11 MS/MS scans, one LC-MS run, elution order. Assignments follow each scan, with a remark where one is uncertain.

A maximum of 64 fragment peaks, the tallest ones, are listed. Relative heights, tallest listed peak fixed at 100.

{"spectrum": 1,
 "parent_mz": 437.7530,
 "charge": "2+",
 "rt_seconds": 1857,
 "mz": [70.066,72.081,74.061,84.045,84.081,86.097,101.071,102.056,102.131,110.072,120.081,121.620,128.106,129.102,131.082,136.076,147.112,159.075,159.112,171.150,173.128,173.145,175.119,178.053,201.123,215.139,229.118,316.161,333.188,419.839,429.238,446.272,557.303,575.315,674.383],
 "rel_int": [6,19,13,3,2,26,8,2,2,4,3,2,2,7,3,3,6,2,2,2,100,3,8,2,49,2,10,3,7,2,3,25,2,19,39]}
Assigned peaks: y1 +R at 175.119; y3 +TG at 333.188; y4 +L at 446.272; y5 +E at 575.315; y6 +V at 674.383; b2 +TV at 201.123; b4 +VE at 429.238; y3-NH3 at 316.161; y5-H2O at 557.303; a1 at 74.061; a2 at 173.128; internal-TG-CO at 131.082; internal-TG at 159.075; internal-LT at 215.139; internal-VE at 229.118; immonium V at 72.081; immonium E-H2O at 84.045; immonium L/I at 86.097; immonium E at 102.056
Peptide: TVVELTGR, probability 99%
Error: -0.6 ppm

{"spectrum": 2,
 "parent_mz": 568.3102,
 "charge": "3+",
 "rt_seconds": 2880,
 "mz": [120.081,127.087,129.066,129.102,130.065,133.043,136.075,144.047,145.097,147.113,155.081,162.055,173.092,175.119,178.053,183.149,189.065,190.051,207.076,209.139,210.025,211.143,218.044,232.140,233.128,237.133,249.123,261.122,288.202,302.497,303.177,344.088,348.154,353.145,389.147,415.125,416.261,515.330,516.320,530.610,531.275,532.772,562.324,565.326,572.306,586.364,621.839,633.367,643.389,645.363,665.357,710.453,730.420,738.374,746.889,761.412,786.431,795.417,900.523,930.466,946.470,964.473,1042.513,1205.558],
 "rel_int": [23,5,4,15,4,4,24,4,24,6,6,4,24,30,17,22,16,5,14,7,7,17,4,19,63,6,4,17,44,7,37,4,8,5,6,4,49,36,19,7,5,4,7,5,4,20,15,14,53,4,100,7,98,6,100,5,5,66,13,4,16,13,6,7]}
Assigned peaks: y1 +R at 175.119; y2 +I at 288.202; y9^2 at 572.306; y10^2 +V at 621.839; y11^2 +S at 665.357; y12^2 +Y at 746.889; y13^2 +P at 795.417; y13^3 at 530.610; b2 +LP at 211.143; y12-NH3^2 at 738.374; a2 at 183.149; internal-PYS at 348.154; immonium Y at 136.075
Peptide: LPYSVVRNEQ(deam)VEIR, probability 85% or LPYSVVRN(deam)EQVEIR, probability 10%
Positional isomers that this scan does not fully resolve.
Error: +2.2 ppm

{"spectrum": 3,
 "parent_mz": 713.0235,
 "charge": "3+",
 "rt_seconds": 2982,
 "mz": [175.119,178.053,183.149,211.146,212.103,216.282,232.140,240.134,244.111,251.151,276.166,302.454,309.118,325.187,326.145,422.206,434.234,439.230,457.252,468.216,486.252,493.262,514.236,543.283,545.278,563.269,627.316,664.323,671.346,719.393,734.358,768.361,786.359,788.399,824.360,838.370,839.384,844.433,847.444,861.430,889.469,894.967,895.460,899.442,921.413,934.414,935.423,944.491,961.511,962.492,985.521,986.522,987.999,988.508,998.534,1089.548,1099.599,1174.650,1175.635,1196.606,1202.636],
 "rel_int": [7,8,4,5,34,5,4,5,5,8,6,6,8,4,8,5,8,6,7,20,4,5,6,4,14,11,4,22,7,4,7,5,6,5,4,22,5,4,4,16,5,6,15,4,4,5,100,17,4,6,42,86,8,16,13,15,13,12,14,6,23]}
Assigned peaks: y1 +R at 175.119; y2 +T at 276.166; y4 +GT at 434.234; y6 +TE at 664.323; y7 +C(pam) at 838.370; y8 +P at 935.423; y8^2 at 468.216; y14^2 at 844.433; b9 at 1089.548; b9^2 at 545.278; b10 +L at 1202.636
Peptide: YGQTIRPIC(cam)LPC(pam)TEGTTR, probability 90%
Error: +1.4 ppm

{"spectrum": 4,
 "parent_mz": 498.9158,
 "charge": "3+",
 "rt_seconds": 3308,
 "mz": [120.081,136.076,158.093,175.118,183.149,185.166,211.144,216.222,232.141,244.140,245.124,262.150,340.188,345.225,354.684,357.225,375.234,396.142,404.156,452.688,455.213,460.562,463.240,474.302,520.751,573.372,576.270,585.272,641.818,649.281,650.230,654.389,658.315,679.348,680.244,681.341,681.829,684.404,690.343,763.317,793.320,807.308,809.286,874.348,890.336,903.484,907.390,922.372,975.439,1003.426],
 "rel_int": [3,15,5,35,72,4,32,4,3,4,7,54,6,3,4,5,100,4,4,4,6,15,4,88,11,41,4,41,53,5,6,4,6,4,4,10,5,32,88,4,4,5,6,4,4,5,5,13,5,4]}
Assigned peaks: y1 +R at 175.118; y2 +S at 262.150; y3 +L at 375.234; y4 +V at 474.302; y5 +V at 573.372; y9 at 903.484; b2 +IP at 211.144; b6 at 649.281; b9 +SGE at 922.372; y1-NH3 at 158.093; y2-H2O at 244.140; y2-NH3 at 245.124; y3-H2O at 357.225; y6-H2O at 684.404; b10-H2O at 1003.426; a2 at 183.149
Peptide: IPIEDGSGEVVLSR with an aluminium ion in place of three protons (+23.958 Da); the site is not settled, probability 90%

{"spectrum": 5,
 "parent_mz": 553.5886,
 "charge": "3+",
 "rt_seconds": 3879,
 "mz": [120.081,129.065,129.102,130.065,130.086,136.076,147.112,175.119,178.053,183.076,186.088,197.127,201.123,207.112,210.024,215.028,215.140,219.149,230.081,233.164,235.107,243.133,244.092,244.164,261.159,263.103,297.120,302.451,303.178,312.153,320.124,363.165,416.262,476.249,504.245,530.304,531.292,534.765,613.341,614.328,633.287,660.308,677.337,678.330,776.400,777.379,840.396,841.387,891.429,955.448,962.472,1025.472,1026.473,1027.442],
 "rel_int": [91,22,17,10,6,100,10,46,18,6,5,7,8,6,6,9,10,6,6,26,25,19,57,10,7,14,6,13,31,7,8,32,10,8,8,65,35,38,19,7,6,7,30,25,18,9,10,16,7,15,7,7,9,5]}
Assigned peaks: y1 +R at 175.119; y2 +Q at 303.178; y3 +L at 416.262; y4 +N at 530.304; y5 +M(ox) at 677.337; y6 +Y at 840.396; y8 +AN(deam) at 1026.473; b2 +AG at 129.065; b3 +D at 244.092; b5 +FL at 504.245; b6 +E at 633.287; y5-CH4SO at 613.341; y5-NH3 at 660.308; y6-CH4SO at 776.400; y7-CH4SO at 891.429; y8-CH4SO at 962.472; a5 at 476.249; internal-LE-CO at 215.140; internal-FL-CO at 233.164; internal-DF-CO at 235.107; internal-LE at 243.133; internal-FL at 261.159; internal-DF at 263.103; internal-GDF at 320.124; immonium F at 120.081; immonium Y at 136.076
Peptide: AGDFLEAN(deam)YM(ox)NLQR, probability 50% or AGDFLEANYM(ox)N(deam)LQR, probability 40%
Positional isomers that this scan does not fully resolve.

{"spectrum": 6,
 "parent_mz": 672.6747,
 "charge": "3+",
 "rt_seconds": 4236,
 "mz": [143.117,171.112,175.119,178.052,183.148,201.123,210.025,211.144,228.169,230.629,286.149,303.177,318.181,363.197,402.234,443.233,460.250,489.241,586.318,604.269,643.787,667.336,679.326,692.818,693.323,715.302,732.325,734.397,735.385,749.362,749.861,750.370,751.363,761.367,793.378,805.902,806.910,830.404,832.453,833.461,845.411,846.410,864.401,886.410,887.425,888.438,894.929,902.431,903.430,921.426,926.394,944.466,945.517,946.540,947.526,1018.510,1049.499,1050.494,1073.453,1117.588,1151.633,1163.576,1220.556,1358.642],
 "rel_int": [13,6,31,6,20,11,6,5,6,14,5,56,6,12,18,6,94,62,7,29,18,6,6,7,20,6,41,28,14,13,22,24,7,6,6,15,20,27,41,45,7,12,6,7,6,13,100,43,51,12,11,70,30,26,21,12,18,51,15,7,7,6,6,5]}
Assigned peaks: none
Peptide: no reliable match

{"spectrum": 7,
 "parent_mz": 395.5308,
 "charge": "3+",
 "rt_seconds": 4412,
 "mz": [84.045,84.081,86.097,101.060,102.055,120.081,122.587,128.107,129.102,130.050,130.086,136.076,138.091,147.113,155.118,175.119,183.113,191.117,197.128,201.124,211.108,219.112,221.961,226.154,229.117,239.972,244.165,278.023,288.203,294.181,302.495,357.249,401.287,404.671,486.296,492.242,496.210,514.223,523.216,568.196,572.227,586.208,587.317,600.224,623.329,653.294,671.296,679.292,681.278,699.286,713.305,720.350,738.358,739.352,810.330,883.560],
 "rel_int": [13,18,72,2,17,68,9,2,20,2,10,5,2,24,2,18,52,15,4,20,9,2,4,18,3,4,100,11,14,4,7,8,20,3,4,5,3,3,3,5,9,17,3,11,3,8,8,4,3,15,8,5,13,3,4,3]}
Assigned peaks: y1 +K at 147.113; y2 +P at 244.165; y2^2 at 122.587; y3 +I at 357.249; y4 +E at 486.296; y6 +D(al)L at 738.358; b2 +EV at 229.117; b5 +AFD(al) at 586.208; b6 +L at 699.286; y1-H2O at 129.102; y1-NH3 at 130.086; y2-H2O at 226.154; y6-H2O at 720.350; b2-H2O at 211.108; b5-H2O at 568.196; b6-H2O at 681.278; b7-H2O at 810.330; a1 at 102.055; a2 at 201.124; a6 at 671.296; internal-AF-CO at 191.117; internal-AF at 219.112; immonium E-H2O at 84.045; immonium K-NH3 at 84.081; immonium L/I at 86.097; immonium F at 120.081
Peptide: EVAFDLEIPK with an aluminium ion in place of three protons (+23.958 Da) (unlocalised), probability 90%

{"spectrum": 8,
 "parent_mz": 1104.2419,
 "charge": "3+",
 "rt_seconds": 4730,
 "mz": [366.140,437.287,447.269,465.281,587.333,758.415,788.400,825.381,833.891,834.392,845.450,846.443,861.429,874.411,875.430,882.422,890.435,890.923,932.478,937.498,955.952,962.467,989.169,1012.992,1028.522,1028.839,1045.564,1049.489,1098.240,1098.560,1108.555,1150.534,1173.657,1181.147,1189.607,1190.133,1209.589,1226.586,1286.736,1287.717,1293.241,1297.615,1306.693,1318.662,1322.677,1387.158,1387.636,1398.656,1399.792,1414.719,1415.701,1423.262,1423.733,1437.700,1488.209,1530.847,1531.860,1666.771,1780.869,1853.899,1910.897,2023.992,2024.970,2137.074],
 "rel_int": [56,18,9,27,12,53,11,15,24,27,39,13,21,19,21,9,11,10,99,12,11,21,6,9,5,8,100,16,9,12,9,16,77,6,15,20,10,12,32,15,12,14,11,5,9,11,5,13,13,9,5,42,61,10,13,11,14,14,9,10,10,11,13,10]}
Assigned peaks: none
Peptide: not identified

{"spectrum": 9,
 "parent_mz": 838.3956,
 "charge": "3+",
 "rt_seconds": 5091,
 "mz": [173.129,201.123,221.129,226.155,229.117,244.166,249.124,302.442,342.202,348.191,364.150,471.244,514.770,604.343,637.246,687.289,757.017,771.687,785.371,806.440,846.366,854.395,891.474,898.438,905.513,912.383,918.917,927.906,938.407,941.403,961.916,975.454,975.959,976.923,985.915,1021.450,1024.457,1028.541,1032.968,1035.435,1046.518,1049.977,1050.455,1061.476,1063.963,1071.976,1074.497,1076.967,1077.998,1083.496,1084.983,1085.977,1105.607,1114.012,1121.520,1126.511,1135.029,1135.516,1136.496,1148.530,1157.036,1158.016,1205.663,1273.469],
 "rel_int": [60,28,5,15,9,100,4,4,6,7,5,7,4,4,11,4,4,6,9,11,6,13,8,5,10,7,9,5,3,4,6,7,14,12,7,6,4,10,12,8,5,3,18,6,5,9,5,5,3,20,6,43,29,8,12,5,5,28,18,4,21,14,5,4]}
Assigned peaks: y2 +PK at 244.166; y8 at 891.474; y9 +H at 1028.541; y9^2 at 514.770; y15^2 at 854.395; y16^2 +E at 918.917; y17^2 +L at 975.454; y18^2 +D at 1032.968; y19^2 +T at 1083.496; y20^2 +F at 1157.036; y20^3 at 771.687; b2 +SL at 201.123; b3 +F at 348.191; b16^2 at 941.403; b17^2 +A at 976.923; b18^2 +F at 1050.455; b19^2 +A at 1085.977; b20^2 +V at 1135.516; y2-H2O at 226.155; y18-NH3^2 at 1024.457; y19-H2O^2 at 1074.497; b19-H2O^2 at 1076.967; b20-H2O^2 at 1126.511; a2 at 173.129; internal-FT-CO at 221.129; internal-DL at 229.117; internal-FT at 249.124; internal-FTD at 364.150; y17^2 isotope at 975.959
Peptide: SLFTDLEAENDVLHC(cam)VAFAVPK, carrying a calcium ion in place of two protons (+37.947 Da) at an undetermined site, probability 90%

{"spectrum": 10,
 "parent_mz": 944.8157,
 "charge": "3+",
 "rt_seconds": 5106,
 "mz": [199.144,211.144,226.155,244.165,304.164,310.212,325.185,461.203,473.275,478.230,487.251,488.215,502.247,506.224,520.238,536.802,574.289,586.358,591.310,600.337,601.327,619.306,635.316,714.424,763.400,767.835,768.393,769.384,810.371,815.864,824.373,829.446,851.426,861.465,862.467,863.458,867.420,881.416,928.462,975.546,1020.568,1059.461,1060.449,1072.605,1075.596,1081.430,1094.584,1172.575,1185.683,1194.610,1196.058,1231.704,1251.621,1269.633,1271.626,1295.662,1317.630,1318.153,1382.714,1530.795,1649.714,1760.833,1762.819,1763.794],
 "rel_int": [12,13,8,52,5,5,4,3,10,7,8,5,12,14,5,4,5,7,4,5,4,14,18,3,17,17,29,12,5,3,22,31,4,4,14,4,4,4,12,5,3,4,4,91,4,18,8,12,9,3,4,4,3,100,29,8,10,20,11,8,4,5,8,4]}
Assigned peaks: y2 +PK at 244.165; y4 +QD at 487.251; y5 +I at 600.337; y6 +Y at 763.400; y7 +V at 862.467; y8 +L at 975.546; y9 +P at 1072.605; y9^2 at 536.802; y10 +I at 1185.683; y12^2 +EL at 714.424; y18^2 at 1075.596; y22^2 at 1317.630; b2 +VV at 199.144; b9 at 1081.430; b13^2 at 767.835; b14^2 +L at 824.373; b15 +I at 1760.833; y2-H2O at 226.155; b14-NH3^2 at 815.864; internal-PLV at 310.212; internal-PLN at 325.185; internal-PLVY at 473.275; internal-YIQD at 520.238; internal-PLVYI at 586.358
Peptide: VVSMDENFHPLNELIPLVYIQDPK, carrying a sodium ion in place of a proton (+21.982 Da) at an undetermined site, probability 90%

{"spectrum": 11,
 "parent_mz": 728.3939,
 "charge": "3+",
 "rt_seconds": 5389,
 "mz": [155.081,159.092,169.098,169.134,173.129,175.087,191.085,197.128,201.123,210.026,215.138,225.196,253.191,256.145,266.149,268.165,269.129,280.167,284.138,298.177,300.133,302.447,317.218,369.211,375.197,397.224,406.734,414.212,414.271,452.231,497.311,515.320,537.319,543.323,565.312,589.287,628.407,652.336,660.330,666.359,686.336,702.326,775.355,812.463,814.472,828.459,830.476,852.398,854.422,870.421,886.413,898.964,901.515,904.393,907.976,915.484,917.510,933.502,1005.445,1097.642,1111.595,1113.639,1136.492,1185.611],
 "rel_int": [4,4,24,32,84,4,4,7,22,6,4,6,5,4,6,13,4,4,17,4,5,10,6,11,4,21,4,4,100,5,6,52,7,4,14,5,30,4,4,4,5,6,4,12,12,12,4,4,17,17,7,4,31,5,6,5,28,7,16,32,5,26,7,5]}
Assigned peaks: y3 +GLK at 317.218; y4 +P at 414.271; y5 +T at 515.320; y6 +I at 628.407; y7 +W(ox) at 830.476; y8 +S at 917.510; y10 +PV at 1113.639; y12^2 +M(ox)A at 666.359; y16^2 at 907.976; b2 +SL at 201.123; b3 +P at 298.177; b4 +A at 369.211; y5-H2O at 497.311; y7-H2O at 812.463; y7-H2O^2 at 406.734; y16-H2O^2 at 898.964; b3-H2O at 280.167; a2 at 173.129; internal-PG at 155.081; internal-PA at 169.098; internal-PV-CO at 169.134; internal-PV at 197.128; internal-IT at 215.138; internal-PW-CO at 256.145; internal-PAP at 266.149; internal-APV at 268.165; internal-PW at 284.138; internal-PWL at 397.224; internal-PAPW at 452.231; internal-PAPWL at 565.312; internal-PWLSM(ox)A at 702.326; immonium W at 159.092
Peptide: SLPAPWLSM(ox)APVSW(ox)ITPGLK, probability 65% or something else, probability 35%

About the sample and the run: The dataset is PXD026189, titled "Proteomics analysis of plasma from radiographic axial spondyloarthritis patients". Sample: Homo sapiens. Plasma proteomics of biologic-naive axial spondyloarthritis patients before and during treatment with the TNF inhibitor adalimumab, sampled at baseline, day 3-5, week 2 and week 14. Patients were classified as responders or non-responders by ASAS20 at week 14 to find markers of treatment effect and response. Sample conditions: material: depleted plasma; time: baseline; treatment: none (pre-treatment); clinical group: axial spondyloarthritis, non-responder. Digestion was done with trypsin. Data acquired on Q Exactive HF.